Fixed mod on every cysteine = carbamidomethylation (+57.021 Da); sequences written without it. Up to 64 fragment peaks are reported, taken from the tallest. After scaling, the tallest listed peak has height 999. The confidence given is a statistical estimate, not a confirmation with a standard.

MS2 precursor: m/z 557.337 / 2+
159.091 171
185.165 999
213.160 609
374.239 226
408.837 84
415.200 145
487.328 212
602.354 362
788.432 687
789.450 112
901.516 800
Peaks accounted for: Imm-W at 159.091, a2 at 185.165, b2 at 213.160, y3 at 374.239, int(LWD) at 415.200, y4 at 487.328, y5 at 602.354, y6 at 788.432, y7 at 901.516
Shortlist: {"LVLWDINLK": "very strong, 99%"}
Elemental formula: C54H88N12O13 | Calculated mass: 1112.6594 Da | Matched intensity: 96% | Backbone bonds with an ion: 5 of 8 | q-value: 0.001 | Protein's organism: Ramazzottius varieornatus | Observed mass: 1112.659 Da

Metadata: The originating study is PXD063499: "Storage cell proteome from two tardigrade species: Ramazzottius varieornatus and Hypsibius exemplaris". Species in the dataset: Ramazzottius varieornatus and Hypsibius exemplaris. Storage cells from 100 starved adults per replicate isolated in HBSS, filtered (35 µm), processed with iST kit (lysis, trypsin digestion); nanoLC C18 120 min gradient, Orbitrap Exploris 480 with FAIMS (CV -45/-60), DDA HCD. Experimental condition: material: storage cells; treatment: starved 48 h. Enzyme used for proteolysis: trypsin. Fragment spectra were generated by HCD and measured on Orbitrap Exploris 480.